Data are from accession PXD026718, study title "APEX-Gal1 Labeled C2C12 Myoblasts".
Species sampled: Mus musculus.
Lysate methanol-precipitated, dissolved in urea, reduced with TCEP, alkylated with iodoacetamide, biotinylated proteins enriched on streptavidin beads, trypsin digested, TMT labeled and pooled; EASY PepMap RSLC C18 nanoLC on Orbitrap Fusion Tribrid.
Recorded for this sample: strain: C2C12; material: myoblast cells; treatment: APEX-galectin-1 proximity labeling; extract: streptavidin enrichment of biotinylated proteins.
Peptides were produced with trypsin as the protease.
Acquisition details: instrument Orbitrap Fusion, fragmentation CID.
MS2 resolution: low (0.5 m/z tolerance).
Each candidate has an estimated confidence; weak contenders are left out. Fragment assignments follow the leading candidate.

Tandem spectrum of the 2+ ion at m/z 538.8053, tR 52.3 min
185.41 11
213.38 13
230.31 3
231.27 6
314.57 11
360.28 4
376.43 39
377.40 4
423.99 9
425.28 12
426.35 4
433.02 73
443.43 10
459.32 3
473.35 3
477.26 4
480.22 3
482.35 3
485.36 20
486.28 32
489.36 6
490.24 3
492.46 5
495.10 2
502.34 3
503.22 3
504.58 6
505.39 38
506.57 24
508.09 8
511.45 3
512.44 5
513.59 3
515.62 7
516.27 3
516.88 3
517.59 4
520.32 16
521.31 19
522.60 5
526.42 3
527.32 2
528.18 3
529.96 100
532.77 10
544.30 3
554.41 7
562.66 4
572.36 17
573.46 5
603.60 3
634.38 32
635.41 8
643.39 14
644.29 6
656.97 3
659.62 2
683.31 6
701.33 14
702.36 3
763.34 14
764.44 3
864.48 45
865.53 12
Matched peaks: y1+ +K(tmt) (376.43) | y2+ +E (505.39) | y3+ +E (634.38) | y4+ +E (763.34) | y5+ +T (864.48) | y5++ (433.02) | b2+ +VI (213.38) | b4+ +TE (443.43) | b5+ +E (572.36) | b6+ +E (701.33) | y5-H2O++ (423.99) | b4-H2O+ (425.28) | b5-H2O+ (554.41) | b6-H2O+ (683.31) | a2+ (185.41) | parent-H2O++ (529.96) | y1+ isotope (377.40) | b4-H2O+ isotope (426.35) | b5+ isotope (573.46) | y3+ isotope (635.41) | b6+ isotope (702.36) | y4+ isotope (764.44) | y5+ isotope (865.53)
Match: VITEEEK(tmt), probability 0.99
Mods: a TMT 6/10/11-plex tag on K7
Chemical formula: C44[13C]4H82N9[15N]O17
Calculated monoisotopic mass: 1075.5964 Da
Intensity explained: 64%
Cleavages seen: 5 of 6
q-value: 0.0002
Precursor neutral mass: 1075.596 Da